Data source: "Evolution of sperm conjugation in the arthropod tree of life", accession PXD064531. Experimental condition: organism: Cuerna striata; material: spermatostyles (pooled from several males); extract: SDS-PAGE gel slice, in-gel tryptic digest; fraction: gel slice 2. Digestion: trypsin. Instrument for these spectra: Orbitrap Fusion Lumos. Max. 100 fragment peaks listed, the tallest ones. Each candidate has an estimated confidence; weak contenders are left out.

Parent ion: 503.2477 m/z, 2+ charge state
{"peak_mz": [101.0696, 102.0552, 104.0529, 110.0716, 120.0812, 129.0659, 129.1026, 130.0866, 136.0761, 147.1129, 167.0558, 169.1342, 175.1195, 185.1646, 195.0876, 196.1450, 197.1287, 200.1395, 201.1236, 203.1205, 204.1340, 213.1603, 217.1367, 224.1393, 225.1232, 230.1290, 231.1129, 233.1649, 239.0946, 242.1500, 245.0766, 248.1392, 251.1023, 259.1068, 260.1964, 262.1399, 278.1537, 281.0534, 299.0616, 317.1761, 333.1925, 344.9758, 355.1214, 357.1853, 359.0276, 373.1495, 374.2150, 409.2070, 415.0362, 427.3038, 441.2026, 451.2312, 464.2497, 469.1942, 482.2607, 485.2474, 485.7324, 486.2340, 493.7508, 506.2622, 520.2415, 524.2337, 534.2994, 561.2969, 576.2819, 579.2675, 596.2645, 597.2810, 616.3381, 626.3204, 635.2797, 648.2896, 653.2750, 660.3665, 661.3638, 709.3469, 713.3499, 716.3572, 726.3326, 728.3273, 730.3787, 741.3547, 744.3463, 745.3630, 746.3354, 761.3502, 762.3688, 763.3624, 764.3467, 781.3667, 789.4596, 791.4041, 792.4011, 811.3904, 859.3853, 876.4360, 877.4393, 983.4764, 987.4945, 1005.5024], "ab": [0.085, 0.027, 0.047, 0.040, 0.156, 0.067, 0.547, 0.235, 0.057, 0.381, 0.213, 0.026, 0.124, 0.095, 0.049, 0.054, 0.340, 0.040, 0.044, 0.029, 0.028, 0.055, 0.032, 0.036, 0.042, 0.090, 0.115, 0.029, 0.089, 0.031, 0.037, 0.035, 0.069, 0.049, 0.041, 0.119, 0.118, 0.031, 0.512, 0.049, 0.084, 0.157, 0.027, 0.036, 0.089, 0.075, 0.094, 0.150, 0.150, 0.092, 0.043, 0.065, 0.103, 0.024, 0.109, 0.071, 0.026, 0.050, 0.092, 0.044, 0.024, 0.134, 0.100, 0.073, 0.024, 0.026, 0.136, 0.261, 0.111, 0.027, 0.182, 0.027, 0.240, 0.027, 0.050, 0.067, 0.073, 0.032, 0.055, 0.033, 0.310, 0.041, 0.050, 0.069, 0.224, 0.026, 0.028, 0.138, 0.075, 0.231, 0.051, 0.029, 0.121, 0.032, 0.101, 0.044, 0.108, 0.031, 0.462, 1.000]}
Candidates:
- [Gln->pyro-Glu]-QIKEDFDK [99%]
Modifications: cyclisation to pyroglutamate on the N-terminus | Molecular formula: C45H68N10O16 | Matched intensity: 36% | Bonds covered: 6 of 7 | Source protein: MICOS complex subunit MIC60 (g.36587, A0A1B6FPY3) | Residues: 10-17 | Measured neutral mass: 1004.481 Da | Residues the ladder does not order: Q1-I2
Annotated peaks: 101.07: Imm-Q | 102.06: Imm-E | 120.08: Imm-F | 129.10: y(1)-H2O | 130.09: y(1)-NH3 | 147.11: y(1) | 197.13: a(2) | 225.12: b(2) | 262.14: y(2) | 409.21: y(3) | 464.25: b(4)-H2O | 482.26: b(4) | 520.24: internal KEDF | 524.23: y(4) | 579.27: b(5)-H2O | 597.28: b(5) | 653.28: y(5) | 716.36: a(6) | 726.33: b(6)-H2O | 744.35: b(6) | 763.36: y(6)-H2O | 764.35: y(6)-NH3 | 781.37: y(6) | 859.39: b(7) | 876.44: y(7)-H2O | 877.44: y(7)-NH3